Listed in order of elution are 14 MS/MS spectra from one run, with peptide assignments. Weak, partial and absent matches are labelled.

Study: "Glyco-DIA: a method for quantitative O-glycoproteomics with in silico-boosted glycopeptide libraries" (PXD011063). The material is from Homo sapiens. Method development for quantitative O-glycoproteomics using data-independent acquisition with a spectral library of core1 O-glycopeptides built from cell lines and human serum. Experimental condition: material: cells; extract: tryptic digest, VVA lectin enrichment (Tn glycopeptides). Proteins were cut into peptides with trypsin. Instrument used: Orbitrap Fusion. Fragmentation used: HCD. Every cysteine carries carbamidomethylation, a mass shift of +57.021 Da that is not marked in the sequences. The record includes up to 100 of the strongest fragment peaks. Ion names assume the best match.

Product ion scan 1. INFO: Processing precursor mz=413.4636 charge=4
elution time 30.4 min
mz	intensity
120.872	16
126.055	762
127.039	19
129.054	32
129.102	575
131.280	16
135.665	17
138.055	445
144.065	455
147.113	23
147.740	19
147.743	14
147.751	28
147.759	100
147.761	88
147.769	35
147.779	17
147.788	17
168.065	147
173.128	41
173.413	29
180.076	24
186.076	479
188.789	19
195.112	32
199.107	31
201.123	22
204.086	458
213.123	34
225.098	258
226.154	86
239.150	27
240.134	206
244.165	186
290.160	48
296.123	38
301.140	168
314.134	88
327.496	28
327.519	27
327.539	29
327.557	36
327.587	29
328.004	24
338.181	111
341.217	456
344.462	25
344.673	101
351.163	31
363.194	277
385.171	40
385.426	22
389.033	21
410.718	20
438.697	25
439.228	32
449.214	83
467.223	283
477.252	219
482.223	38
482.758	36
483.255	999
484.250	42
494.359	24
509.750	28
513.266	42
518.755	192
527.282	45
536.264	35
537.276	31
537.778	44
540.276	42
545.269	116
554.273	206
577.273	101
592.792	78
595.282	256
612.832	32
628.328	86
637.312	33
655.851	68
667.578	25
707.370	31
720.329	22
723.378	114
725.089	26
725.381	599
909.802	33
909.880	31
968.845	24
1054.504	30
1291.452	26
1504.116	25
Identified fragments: 147.113 (y1 +K); 244.165 (y2 +P); 341.217 (y3 +P); 527.282 (y5 +DA); 628.328 (y6 +T); 725.381 (y7 +P); 363.194 (y7++); 655.851 (y12++); 225.098 (b2 +HS); 338.181 (b3 +L); 467.223 (b4 +E); 595.282 (b5 +Q); 723.378 (b6 +K); 410.718 (b7++ +P); 518.755 (b9++ +TD); 554.273 (b10++ +A); 129.102 (y1-H2O); 226.154 (y2-H2O); 707.370 (y7-H2O); 482.758 (y9-NH3++); 449.214 (b4-H2O); 577.273 (b5-H2O); 509.750 (b9-H2O++); 545.269 (b10-H2O++); 439.228 (a4); 138.055 (HexNAc fragment); 144.065 (HexNAc fragment); 168.065 (HexNAc-2H2O); 186.076 (HexNAc-H2O); 204.086 (HexNAc); 483.255 (Y0+++); 173.128 (internal SL-CO); 195.112 (internal PP); 199.107 (internal PT); 201.123 (internal SL); 296.123 (internal PTD-H2O); 314.134 (internal PTD); 385.171 (internal PTDA); 482.223 (internal PTDAP)
Candidates:
#1 HSLEQKPTDAPPK and O-linked sugar of composition HexNAc1 (+203.079 Da), position not fixed by the fragments: 0.90

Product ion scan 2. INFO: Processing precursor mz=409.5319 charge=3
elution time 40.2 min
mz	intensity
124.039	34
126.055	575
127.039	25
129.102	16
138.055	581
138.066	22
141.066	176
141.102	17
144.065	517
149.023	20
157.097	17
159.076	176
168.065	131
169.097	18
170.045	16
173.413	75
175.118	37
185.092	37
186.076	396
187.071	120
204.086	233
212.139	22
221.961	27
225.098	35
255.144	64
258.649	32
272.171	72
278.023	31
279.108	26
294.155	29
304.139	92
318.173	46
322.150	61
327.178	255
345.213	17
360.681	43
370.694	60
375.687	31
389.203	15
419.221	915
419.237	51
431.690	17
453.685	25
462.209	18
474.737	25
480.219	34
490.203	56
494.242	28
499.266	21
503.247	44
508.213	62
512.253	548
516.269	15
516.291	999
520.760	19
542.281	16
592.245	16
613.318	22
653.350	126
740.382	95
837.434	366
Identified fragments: 175.118 (y1 +R); 272.171 (y2 +P); 419.237 (y3 +F); 516.291 (y4 +P); 258.649 (y4++); 653.350 (y5 +H); 327.178 (y5++); 740.382 (y6 +S); 370.694 (y6++); 837.434 (y7 +P); 419.221 (y7++); 187.071 (b2 +GE); 508.213 (b5 +PSH); 255.144 (y2-NH3); 499.266 (y4-NH3); 474.737 (y8-H2O++); 490.203 (b5-H2O); 159.076 (a2); 480.219 (a5); 138.055 (HexNAc fragment); 144.065 (HexNAc fragment); 168.065 (HexNAc-2H2O); 186.076 (HexNAc-H2O); 204.086 (HexNAc); 512.253 (Y0++); 157.097 (internal PS-CO); 185.092 (internal PS); 225.098 (internal SH); 304.139 (internal PSH-H2O); 322.150 (internal PSH)
Candidates:
#1 GEPS[+203.0794]HPFPR: 0.90
Modified residues: O-linked sugar of composition HexNAc1 on S4; Theoretical neutral mass: 1225.5728 Da; Explained intensity: 81%; Backbone bonds with an ion: 7 of 8; Organism: Homo sapiens

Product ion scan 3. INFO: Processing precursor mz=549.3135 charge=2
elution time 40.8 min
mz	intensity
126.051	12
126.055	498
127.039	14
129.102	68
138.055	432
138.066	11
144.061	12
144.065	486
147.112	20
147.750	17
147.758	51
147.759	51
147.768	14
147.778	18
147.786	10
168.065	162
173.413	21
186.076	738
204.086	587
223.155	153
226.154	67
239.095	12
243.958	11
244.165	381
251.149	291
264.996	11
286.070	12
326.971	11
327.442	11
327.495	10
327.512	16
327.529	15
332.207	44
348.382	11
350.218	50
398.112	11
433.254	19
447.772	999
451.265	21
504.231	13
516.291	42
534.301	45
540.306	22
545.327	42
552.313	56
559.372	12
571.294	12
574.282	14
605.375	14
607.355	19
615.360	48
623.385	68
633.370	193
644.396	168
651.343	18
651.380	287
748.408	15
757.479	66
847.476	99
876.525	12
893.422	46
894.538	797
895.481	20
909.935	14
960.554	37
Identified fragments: 147.112 (y1 +K); 244.165 (y2 +P); 545.327 (y5 +TTV); 644.396 (y6 +V); 757.479 (y7 +L); 251.149 (b2 +HL); 350.218 (b3 +V); 451.265 (b4 +T); 552.313 (b5 +T); 651.380 (b6 +V); 129.102 (y1-H2O); 226.154 (y2-H2O); 332.207 (b3-H2O); 433.254 (b4-H2O); 534.301 (b5-H2O); 633.370 (b6-H2O); 223.155 (a2); 623.385 (a6); 138.055 (HexNAc fragment); 144.065 (HexNAc fragment); 168.065 (HexNAc-2H2O); 186.076 (HexNAc-H2O); 204.086 (HexNAc); 447.772 (Y0++); 894.538 (Y0)
Candidates:
#1 HLVTTVPK plus O-linked sugar of composition HexNAc1 (+203.079 Da), site not determined: 0.90

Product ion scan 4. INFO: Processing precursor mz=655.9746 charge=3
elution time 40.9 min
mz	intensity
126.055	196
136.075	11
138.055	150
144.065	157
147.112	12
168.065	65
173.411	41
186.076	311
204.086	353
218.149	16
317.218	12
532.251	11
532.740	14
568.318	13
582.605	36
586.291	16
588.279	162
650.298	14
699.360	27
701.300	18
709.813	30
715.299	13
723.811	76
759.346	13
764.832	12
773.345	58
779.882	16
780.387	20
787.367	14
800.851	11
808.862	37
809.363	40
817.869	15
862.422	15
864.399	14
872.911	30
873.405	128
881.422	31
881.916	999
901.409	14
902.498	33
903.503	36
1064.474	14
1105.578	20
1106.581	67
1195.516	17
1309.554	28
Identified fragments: 147.112 (y1 +K); 218.149 (y2 +A); 317.218 (y3 +V); 568.318 (y5 +NH); 699.360 (y6 +M); 862.422 (y7 +Y); 586.291 (b6); 787.367 (b8 +SN); 901.409 (b9 +N); 1064.474 (b10 +Y); 532.740 (b10++); 1195.516 (b11 +M); 1309.554 (b12 +N); 723.811 (b13++ +H); 773.345 (b14++ +V); 808.862 (b15++ +A); 759.346 (y14-H2O++); 715.299 (b13-NH3++); 764.832 (b14-NH3++); 138.055 (HexNAc fragment); 144.065 (HexNAc fragment); 168.065 (HexNAc-2H2O); 186.076 (HexNAc-H2O); 204.086 (HexNAc); 588.279 (Y0+++); 881.916 (Y0++); 136.075 (imm. Y); 809.363 (b15++ M+1)
Candidates:
#1 RAAASESNNYMNHVAK with O-linked sugar of composition HexNAc1 (+203.079 Da); the site is not settled: 0.90

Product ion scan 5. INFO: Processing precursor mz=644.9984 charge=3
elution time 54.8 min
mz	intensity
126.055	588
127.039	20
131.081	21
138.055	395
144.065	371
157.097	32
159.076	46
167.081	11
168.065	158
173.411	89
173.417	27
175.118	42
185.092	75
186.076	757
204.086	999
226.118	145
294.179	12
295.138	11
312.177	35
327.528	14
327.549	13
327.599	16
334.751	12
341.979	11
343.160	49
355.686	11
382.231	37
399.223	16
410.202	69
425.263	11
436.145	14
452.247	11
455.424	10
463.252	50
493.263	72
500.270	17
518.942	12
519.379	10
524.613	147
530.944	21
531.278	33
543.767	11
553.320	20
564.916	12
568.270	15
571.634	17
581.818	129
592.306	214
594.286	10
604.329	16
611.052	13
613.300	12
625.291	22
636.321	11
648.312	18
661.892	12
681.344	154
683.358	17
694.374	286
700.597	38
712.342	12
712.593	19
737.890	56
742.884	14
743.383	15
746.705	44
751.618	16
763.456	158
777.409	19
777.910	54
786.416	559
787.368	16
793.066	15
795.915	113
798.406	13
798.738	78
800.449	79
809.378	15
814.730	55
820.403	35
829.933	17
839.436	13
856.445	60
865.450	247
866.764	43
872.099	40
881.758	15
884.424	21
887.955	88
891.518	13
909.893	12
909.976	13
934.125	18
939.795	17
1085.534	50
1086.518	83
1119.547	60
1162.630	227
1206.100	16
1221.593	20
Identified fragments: 175.118 (y1 +R); 312.177 (y2 +H); 425.263 (y3 +I); 553.320 (y4 +Q); 763.456 (y6 +PL); 382.231 (y6++); 891.518 (y7 +Q); 1162.630 (y10 +PSS); 581.818 (y10++); 694.374 (y12++ +PQ); 737.890 (y13++ +S); 786.416 (y14++ +P); 524.613 (y14+++); 829.933 (y15++ +S); 159.076 (b2 +AS); 343.160 (b4 +PS); 568.270 (b6 +PQ); 777.409 (y14-H2O++); 777.910 (y14-NH3++); 131.081 (a2); 138.055 (HexNAc fragment); 144.065 (HexNAc fragment); 168.065 (HexNAc-2H2O); 186.076 (HexNAc-H2O); 204.086 (HexNAc); 865.450 (Y0++); 157.097 (internal SP-CO); 167.081 (internal SP-H2O); 185.092 (internal SP); 226.118 (internal PQ); 410.202 (internal PSPQ); 594.286 (internal PSPQPS); 625.291 (internal PQPSSQ)
Candidates:
#1 ASPSPQPSSQPLQIHR plus O-linked sugar of composition HexNAc1 (+203.079 Da), site not determined: 0.90

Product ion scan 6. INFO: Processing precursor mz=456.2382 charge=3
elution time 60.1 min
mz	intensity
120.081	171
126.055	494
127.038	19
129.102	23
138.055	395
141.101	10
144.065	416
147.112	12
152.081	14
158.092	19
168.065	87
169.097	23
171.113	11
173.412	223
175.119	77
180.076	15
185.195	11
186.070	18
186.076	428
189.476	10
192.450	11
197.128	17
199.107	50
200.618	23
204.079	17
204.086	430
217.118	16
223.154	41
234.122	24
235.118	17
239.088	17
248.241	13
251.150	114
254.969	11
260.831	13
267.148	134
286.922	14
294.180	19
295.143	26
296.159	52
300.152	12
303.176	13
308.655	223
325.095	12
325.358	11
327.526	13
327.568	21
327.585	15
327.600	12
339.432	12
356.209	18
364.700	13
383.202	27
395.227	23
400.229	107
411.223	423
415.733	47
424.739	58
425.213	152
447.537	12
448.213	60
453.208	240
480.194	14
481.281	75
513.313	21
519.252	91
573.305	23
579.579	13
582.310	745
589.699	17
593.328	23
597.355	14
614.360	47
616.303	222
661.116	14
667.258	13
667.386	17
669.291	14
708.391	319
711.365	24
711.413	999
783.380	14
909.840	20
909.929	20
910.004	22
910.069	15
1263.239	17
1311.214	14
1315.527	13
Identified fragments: 175.119 (y1 +R); 303.176 (y3 +AG); 400.229 (y4 +P); 200.618 (y4++); 513.313 (y5 +L); 614.360 (y6 +T); 711.413 (y7 +P); 356.209 (y7++); 424.739 (y8++ +H); 481.281 (y9++ +L); 453.208 (b4); 158.092 (y1-NH3); 383.202 (y4-NH3); 415.733 (y8-H2O++); 425.213 (a4); 138.055 (HexNAc fragment); 144.065 (HexNAc fragment); 168.065 (HexNAc-2H2O); 186.076 (HexNAc-H2O); 204.086 (HexNAc); 582.310 (Y0++); 141.101 (internal PA-CO); 169.097 (internal PA); 171.113 (internal PT-CO); 199.107 (internal PT); 223.154 (internal LH-CO); 235.118 (internal HP); 251.150 (internal LH)
Candidates:
#1 SDLHPTLPAGR with O-linked sugar of composition HexNAc1 (+203.079 Da) (unlocalised): 0.90

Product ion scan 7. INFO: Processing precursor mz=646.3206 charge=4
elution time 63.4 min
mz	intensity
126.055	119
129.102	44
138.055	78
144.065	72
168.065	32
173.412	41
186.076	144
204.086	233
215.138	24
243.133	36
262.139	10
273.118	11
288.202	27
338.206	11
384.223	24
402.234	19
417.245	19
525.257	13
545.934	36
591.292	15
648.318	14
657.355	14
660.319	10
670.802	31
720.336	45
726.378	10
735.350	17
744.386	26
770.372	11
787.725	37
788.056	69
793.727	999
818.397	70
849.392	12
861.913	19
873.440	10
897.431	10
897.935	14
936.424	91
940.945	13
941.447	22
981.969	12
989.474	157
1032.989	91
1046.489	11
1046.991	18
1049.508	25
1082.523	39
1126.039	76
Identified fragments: 288.202 (y2 +LR); 417.245 (y3 +E); 670.802 (y10++); 720.336 (y11++ +V); 818.397 (y13++ +PV); 545.934 (y13+++); 861.913 (y14++ +S); 897.431 (y15++ +A); 940.945 (y16++ +S); 989.474 (y17++ +P); 1032.989 (y18++ +S); 1082.523 (y19++ +V); 1126.039 (y20++ +S); 402.234 (b4); 657.355 (b7 +PSA); 744.386 (b8 +S); 981.969 (b18++); 1046.489 (b19++ +E); 384.223 (b4-H2O); 726.378 (b8-H2O); 138.055 (HexNAc fragment); 144.065 (HexNAc fragment); 168.065 (HexNAc-2H2O); 186.076 (HexNAc-H2O); 204.086 (HexNAc); 793.727 (Y0+++); 215.138 (internal EL-CO); 243.133 (internal EL); 897.935 (y15++ M+1); 941.447 (y16++ M+1); 1046.991 (b19++ M+1)
Candidates:
#1 KSVSPSASPVVCYQSNRDELR with O-linked sugar of composition HexNAc1 (+203.079 Da) (unlocalised): 0.90

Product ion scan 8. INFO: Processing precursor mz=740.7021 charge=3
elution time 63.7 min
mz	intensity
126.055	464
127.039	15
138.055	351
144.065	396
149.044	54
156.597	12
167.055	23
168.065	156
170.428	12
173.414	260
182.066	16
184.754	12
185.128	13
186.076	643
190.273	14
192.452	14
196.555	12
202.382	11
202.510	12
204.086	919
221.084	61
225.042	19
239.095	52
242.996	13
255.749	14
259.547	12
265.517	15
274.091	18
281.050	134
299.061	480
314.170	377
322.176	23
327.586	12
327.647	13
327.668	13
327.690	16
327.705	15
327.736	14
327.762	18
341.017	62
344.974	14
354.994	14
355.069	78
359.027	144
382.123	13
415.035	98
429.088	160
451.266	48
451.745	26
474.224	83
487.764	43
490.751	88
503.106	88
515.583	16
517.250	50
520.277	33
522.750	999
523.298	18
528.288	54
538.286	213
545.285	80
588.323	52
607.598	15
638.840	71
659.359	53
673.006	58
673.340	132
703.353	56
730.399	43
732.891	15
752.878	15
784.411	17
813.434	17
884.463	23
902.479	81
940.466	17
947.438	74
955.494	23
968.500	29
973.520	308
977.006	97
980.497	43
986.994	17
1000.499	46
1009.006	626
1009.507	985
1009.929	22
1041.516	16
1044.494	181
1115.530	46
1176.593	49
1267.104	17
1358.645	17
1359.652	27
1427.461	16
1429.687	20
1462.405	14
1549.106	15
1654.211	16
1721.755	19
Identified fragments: 545.285 (y4); 703.353 (y6 +GT); 947.438 (y8 +PM[+15.9949]); 474.224 (y8++); 1044.494 (y9 +P); 522.750 (y9++); 1115.530 (y10 +A); 1358.645 (y13 +ATA); 1429.687 (y14 +A); 451.266 (b4); 588.323 (b5 +H); 659.359 (b6 +A); 730.399 (b7 +A); 902.479 (b9 +TA); 451.745 (b9++); 973.520 (b10 +A); 980.497 (y9-CH4SO); 490.751 (y9-CH4SO++); 813.434 (b8-H2O); 884.463 (b9-H2O); 138.055 (HexNAc fragment); 144.065 (HexNAc fragment); 168.065 (HexNAc-2H2O); 186.076 (HexNAc-H2O); 204.086 (HexNAc); 673.006 (Y0+++); 1009.006 (Y0++); 673.340 (Y0+++ M+1); 1009.507 (Y0++ M+1); 1359.652 (y13 M+1)
Candidates:
#1 LSLHHAATAAPPM[+15.9949]GTPLCR + O-linked sugar of composition HexNAc1 (+203.079 Da) (site open): 0.90

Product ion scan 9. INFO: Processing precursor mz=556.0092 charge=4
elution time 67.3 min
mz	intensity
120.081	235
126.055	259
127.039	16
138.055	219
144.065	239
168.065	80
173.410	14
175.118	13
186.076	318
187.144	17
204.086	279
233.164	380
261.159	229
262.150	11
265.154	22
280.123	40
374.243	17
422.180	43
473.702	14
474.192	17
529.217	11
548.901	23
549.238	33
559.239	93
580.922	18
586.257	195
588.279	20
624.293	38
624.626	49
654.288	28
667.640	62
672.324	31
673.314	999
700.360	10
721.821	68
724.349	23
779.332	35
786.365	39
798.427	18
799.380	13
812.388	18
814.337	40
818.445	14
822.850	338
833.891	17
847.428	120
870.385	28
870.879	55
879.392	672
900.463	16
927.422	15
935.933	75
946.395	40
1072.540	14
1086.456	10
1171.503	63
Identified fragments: 175.118 (y1 +R); 262.150 (y2 +S); 422.180 (y3 +C); 559.239 (y4 +H); 280.123 (y4++); 672.324 (y5 +L); 786.365 (y6 +N); 946.395 (y7 +C); 473.702 (y7++); 1171.503 (y9 +PQ); 586.257 (y9++); 721.821 (y11++ +RD); 779.332 (y12++ +D); 822.850 (y13++ +S); 548.901 (y13+++); 879.392 (y14++ +I); 935.933 (y15++ +L); 624.293 (y15+++); 261.159 (b2 +FL); 374.243 (b3 +I); 847.428 (b7); 1072.540 (b9 +PQ); 529.217 (y8-NH3++); 814.337 (y13-NH3++); 870.879 (y14-NH3++); 927.422 (y15-NH3++); 870.385 (b14-NH3++); 233.164 (a2); 138.055 (HexNAc fragment); 144.065 (HexNAc fragment); 168.065 (HexNAc-2H2O); 186.076 (HexNAc-H2O); 204.086 (HexNAc); 673.314 (Y0+++); 474.192 (internal SDRD); 120.081 (imm. F); 549.238 (y13+++ M+1); 624.626 (y15+++ M+1)
Candidates:
#1 FLISDRDPQCNLHCSR + O-linked sugar of composition HexNAc1 (+203.079 Da) (site open): 0.90

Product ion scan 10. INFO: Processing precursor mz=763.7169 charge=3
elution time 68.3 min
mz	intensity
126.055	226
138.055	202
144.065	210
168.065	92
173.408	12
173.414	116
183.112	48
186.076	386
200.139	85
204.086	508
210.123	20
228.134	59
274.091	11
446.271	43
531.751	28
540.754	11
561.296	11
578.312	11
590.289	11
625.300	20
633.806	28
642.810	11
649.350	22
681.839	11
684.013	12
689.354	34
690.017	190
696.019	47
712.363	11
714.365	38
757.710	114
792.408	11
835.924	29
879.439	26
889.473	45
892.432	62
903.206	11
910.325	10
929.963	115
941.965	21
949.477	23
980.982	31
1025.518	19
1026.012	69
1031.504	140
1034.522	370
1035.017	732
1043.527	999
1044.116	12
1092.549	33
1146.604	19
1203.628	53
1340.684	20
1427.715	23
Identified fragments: 446.271 (y4); 561.296 (y5 +D); 689.354 (y6 +Q); 889.473 (y8 +SL); 1146.604 (y11 +GTV); 1203.628 (y12 +G); 1340.684 (y13 +H); 1427.715 (y14 +S); 714.365 (y14++); 792.408 (y16++ +GV); 835.924 (y17++ +S); 879.439 (y18++ +S); 929.963 (y19++ +T); 228.134 (b2 +QV); 642.810 (b14++); 210.123 (b2-H2O); 540.754 (b12-H2O++); 590.289 (b13-H2O++); 633.806 (b14-H2O++); 200.139 (a2); 138.055 (HexNAc fragment); 144.065 (HexNAc fragment); 168.065 (HexNAc-2H2O); 186.076 (HexNAc-H2O); 204.086 (HexNAc); 696.019 (Y0+++); 1043.527 (Y0++)
Candidates:
#1 QVTSSGVSHGGTVSLQDAVTR, carrying O-linked sugar of composition HexNAc1 (+203.079 Da) at an undetermined site: 0.90

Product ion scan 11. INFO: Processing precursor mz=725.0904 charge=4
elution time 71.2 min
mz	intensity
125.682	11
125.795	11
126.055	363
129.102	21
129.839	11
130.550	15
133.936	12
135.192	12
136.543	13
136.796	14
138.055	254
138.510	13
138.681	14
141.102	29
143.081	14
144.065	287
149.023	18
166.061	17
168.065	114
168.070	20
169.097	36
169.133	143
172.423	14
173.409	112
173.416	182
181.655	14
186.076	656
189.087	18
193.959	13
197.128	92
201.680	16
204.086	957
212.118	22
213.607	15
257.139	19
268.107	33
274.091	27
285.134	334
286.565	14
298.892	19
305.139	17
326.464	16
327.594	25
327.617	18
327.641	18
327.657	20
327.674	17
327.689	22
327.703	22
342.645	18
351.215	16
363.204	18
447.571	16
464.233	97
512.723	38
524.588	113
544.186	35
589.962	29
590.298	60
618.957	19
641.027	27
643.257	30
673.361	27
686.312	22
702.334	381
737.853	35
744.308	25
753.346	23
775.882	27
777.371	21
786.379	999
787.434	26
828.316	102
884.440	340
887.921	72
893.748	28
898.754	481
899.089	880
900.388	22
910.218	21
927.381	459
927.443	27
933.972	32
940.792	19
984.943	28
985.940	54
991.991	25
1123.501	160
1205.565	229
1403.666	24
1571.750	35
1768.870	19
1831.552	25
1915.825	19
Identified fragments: none made
Candidates: no reliable match

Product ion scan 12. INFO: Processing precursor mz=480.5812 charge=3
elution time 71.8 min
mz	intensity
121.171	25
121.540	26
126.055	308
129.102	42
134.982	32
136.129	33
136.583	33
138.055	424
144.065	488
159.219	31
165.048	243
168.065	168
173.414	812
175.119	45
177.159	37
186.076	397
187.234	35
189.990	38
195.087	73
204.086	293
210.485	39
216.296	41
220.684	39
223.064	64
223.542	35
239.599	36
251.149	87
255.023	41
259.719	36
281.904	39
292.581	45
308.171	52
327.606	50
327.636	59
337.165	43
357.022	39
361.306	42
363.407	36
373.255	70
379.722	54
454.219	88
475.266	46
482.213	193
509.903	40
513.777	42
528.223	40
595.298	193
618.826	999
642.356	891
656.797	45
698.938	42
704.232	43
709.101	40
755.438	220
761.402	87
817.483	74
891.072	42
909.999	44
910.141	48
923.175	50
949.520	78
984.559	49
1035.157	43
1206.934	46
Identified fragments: 175.119 (y1 +R); 373.255 (y3 +VV); 642.356 (y6 +PGD); 755.438 (y7 +I); 949.520 (y9 +GH); 475.266 (y9++); 482.213 (b4); 595.298 (b5 +I); 454.219 (a4); 138.055 (HexNAc fragment); 144.065 (HexNAc fragment); 168.065 (HexNAc-2H2O); 186.076 (HexNAc-H2O); 204.086 (HexNAc); 618.826 (Y0++); 195.087 (internal GH); 251.149 (internal HI); 308.171 (internal GHI)
Candidates:
#1 WT[+203.0794]GHIPGDVVR: 0.90
Modified residues: O-linked sugar of composition HexNAc1 on T2; Theoretical neutral mass: 1438.7205 Da; Explained intensity: 60%; Backbone bonds with an ion: 5 of 10; Organism: Homo sapiens

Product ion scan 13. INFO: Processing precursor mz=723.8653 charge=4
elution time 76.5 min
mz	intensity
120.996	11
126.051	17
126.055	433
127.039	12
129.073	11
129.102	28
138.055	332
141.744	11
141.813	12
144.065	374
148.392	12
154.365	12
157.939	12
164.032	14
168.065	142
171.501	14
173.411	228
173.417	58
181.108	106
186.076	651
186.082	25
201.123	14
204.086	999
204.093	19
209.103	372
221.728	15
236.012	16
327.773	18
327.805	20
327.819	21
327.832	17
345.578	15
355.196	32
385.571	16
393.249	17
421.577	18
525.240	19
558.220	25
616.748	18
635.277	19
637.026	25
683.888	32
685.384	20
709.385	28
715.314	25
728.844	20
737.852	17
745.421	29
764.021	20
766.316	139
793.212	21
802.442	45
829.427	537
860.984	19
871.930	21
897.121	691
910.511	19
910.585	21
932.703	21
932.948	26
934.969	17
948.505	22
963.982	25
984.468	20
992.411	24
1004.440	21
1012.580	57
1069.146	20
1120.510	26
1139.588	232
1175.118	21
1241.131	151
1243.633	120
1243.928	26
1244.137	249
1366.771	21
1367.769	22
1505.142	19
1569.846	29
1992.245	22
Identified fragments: none made
Candidates: unassigned

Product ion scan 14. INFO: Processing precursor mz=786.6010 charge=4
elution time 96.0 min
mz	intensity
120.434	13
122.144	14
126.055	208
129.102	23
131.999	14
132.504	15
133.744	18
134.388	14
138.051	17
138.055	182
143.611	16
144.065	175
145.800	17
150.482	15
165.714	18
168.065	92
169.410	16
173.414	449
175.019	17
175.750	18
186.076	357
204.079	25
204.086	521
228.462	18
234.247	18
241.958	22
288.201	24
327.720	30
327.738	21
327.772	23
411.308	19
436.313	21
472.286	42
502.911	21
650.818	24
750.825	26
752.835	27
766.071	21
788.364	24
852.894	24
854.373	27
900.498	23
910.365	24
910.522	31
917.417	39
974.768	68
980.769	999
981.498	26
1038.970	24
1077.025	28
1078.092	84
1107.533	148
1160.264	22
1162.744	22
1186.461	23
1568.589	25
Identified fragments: none made
Candidates: no peptide assigned